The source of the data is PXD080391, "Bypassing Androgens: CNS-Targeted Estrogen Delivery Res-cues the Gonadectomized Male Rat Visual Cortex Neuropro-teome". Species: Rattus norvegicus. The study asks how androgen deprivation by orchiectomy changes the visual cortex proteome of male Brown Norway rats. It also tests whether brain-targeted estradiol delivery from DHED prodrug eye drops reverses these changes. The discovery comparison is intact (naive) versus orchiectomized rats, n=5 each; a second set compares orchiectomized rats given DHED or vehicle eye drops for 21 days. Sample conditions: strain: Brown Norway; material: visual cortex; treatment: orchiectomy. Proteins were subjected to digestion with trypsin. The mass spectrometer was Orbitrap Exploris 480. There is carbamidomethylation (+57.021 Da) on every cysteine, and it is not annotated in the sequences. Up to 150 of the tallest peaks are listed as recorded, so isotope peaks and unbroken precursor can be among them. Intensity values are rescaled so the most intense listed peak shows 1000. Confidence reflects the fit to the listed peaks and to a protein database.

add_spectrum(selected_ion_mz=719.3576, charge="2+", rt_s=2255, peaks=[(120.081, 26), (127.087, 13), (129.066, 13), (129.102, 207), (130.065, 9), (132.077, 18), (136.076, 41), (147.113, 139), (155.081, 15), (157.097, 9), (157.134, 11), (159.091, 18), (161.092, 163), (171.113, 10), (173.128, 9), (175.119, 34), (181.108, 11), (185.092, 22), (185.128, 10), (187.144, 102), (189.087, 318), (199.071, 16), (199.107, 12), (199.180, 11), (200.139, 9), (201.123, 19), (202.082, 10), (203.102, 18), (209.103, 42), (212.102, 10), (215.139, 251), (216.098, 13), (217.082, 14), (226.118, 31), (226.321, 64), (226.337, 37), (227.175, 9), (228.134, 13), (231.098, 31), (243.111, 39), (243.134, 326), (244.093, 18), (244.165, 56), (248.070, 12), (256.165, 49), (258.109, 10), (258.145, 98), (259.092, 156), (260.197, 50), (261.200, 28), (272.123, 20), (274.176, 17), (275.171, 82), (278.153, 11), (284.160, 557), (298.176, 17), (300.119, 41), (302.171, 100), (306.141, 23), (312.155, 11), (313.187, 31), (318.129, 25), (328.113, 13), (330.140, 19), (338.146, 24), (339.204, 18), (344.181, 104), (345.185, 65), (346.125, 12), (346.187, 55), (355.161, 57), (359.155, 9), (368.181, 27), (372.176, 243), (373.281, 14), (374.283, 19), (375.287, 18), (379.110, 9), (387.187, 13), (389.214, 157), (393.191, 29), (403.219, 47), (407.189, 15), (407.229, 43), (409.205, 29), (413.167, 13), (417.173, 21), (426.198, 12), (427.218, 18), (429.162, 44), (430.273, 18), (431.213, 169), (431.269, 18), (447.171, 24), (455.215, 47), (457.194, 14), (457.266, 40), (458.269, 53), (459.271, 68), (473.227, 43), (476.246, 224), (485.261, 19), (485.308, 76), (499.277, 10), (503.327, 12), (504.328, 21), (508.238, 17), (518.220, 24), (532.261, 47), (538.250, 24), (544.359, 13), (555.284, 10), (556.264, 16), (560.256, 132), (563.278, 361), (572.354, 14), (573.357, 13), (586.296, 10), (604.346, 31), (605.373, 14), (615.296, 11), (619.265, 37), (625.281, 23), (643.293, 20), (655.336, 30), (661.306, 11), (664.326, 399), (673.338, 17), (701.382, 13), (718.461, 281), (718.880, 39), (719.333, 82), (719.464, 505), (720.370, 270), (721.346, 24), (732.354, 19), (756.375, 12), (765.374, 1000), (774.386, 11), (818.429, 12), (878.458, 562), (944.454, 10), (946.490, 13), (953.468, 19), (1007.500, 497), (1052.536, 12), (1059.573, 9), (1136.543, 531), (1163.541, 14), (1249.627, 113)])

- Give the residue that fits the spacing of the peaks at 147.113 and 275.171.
  The gap is 128.058, which matches glutamine (Q), residue mass 128.059.

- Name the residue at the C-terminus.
  K = lysine.

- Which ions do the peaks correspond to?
  129.102 (y1-18) | 147.113 (y1) | 161.092 (a2) | 185.092 (internal TT-18) | 187.144 (internal TI-28) | 189.087 (b2) | 202.082 (internal SN) | 203.102 (internal TT) | 215.139 (internal TI) | 231.098 (internal EE-28) | 243.111 (internal NQ) | 243.134 (internal IE) | 258.145 (y2-17) | 259.092 (internal EE) | 274.176 (a3) | 275.171 (y2) | 284.160 (b3-18) | 302.171 (b3) | 330.140 (internal SNQ) | 344.181 (internal TIE) | 372.176 (internal IEE) | 389.214 (y3) | 403.219 (a4) | 417.173 (internal SSNQ) | 431.213 (b4) | 473.227 (internal TIEE) | 476.246 (y4) | 485.261 (internal IEEI) | 532.261 (a5) | 560.256 (b5) | 563.278 (y5) | 655.336 (b6-18) | 664.326 (y6) | 673.338 (b6) | 756.375 (b7-18) | 765.374 (y7) | 774.386 (b7) | 878.458 (y8) | 944.454 (b9-18) | 1007.500 (y9) | 1136.543 (y10) | 1163.541 (b11) | 1249.627 (y11)

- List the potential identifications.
  STIEEITTSSNQK
Estimated confidence: confident

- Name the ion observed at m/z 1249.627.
  It is y11 at m/z 1249.627: the last 11 residues (IEEITTSSNQK), charge 1+.

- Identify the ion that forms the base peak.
  m/z 765.374: y7, the last 7 residues (TTSSNQK), charge 1+.

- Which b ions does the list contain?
  b2, b3, b4, b5, b6, b7 and b11.